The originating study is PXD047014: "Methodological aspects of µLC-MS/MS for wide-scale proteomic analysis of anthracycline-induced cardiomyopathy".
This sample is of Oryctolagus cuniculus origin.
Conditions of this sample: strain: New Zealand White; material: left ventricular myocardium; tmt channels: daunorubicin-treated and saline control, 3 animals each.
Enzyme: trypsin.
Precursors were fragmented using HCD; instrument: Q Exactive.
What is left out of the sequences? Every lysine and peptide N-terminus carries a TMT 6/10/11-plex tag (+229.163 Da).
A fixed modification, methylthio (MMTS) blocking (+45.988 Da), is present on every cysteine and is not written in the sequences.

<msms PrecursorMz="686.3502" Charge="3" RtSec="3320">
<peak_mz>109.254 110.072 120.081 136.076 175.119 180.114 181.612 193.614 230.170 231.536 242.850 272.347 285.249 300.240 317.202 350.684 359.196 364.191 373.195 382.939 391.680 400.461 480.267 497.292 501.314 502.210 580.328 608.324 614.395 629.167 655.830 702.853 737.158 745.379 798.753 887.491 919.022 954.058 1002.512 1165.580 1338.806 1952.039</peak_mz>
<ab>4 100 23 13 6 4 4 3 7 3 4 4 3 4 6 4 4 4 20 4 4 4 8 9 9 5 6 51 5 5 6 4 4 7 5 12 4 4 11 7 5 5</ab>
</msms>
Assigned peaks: {"y1": 175.119, "y5": 501.314, "y6": 614.395, "y9": 887.491, "y10": 1002.512, "y11": 1165.580, "b1": 317.202, "b2": 480.267, "b3": 608.324, "b4": 745.379, "b4++": 373.195, "b4-H2O++": 364.191, "a3": 580.328, "imm H": 110.072, "imm F": 120.081, "imm Y": 136.076, "cleaved tag": 230.170}
Possible identities:
#1 SYQHFYDGSEIVVAGR	very strong, 99%
Precursor mass error: +3.4 ppm
Explained intensity: 73%
Bonds covered: 10 of 15
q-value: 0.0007
Source protein: Inter-alpha-trypsin inhibitor heavy chain H3 (ITIH3, Q9GLY5)
Protein's organism: Oryctolagus cuniculus
Measured neutral mass: 2056.029 Da